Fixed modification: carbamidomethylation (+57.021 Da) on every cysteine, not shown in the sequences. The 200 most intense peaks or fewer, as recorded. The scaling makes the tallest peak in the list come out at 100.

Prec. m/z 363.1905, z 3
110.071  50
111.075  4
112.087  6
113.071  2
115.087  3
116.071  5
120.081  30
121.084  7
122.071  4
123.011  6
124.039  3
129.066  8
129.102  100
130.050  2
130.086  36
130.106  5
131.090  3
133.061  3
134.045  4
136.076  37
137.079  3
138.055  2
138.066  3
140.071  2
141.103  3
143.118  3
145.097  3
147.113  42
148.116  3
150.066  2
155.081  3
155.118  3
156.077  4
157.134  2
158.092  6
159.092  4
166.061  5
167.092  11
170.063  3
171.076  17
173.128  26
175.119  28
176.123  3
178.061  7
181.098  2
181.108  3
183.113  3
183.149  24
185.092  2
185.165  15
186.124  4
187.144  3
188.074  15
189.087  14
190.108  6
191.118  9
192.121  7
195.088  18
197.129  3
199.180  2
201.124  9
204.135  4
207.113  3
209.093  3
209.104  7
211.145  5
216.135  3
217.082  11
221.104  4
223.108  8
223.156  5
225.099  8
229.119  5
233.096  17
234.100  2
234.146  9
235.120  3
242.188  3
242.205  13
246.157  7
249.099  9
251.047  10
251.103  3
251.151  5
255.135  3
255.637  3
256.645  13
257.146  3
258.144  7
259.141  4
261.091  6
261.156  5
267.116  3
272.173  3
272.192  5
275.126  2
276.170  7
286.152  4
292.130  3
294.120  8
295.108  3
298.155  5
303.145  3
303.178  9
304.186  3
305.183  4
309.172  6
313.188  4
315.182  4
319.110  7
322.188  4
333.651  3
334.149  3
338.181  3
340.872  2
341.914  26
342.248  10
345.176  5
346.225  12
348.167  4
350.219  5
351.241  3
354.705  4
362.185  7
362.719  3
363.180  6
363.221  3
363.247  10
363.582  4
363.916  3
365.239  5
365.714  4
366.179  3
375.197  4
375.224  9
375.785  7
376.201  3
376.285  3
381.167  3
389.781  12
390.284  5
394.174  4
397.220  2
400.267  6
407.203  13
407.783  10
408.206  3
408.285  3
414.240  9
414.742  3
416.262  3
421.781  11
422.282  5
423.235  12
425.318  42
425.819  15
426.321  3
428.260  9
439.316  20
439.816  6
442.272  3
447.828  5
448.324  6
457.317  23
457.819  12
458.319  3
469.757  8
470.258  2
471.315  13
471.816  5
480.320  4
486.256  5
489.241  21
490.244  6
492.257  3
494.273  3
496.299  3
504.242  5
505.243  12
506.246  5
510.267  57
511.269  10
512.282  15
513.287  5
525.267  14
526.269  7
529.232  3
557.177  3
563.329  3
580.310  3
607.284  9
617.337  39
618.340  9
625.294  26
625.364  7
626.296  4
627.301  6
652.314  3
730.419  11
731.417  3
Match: MEPIKGEQR
Estimated confidence: 0.90
Modified residues: none; Formula: C45H78N14O15S; Cleavages seen: 6 of 8; Observed mass: 1086.550 Da
Matched peaks:
617.337  y5
175.119  y1
489.241  y4
233.096  a2
730.419  y6
414.240  y7^2
618.340  y5 isotope
303.178  y2
469.757  y8-H2O^2
309.172  y5^2
490.244  y4 isotope
112.087  Imm-R-NH3
158.092  y1-NH3
261.091  b2
365.714  y6^2
286.152  y2-NH3
176.123  y1 isotope
414.742  y7^2 isotope
731.417  y6 isotope
470.258  y8-H2O^2 isotope
234.100  a2 isotope

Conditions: Enzyme used for proteolysis: trypsin. Instrument = Orbitrap Exploris 480; fragmentation = HCD.